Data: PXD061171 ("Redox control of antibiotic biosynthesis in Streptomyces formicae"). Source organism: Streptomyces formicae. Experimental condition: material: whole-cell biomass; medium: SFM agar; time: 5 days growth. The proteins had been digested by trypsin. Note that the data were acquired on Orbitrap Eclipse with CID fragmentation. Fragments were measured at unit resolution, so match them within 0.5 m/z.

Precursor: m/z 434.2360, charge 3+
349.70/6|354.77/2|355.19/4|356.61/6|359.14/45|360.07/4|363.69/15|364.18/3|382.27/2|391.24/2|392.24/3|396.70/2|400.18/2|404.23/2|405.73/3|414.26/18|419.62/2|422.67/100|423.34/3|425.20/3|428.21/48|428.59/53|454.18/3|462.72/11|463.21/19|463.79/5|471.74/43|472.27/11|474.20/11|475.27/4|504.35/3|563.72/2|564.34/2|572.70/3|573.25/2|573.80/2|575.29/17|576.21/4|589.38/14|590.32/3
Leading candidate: [TMTpro]-VANHTDPSR
ID confidence: 99%
PTMs: a TMTpro tag on the N-terminus; Formula: C48[13C]7H90N16[15N]2O18; Bond coverage: 4 of 8; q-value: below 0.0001; Taxon: Streptomyces formicae; Neutral mass: 1299.686 Da
Ions assigned: y3 at 359.14, y4 at 474.20, y5 at 575.29, y6²⁺ at 356.61, b3 at 589.38, b4²⁺ at 363.69, b6²⁺ at 471.74, b6-H2O²⁺ at 462.72, p-H2O³⁺ at 428.59, y3 isotope at 360.07, y5 isotope at 576.21, b3 isotope at 590.32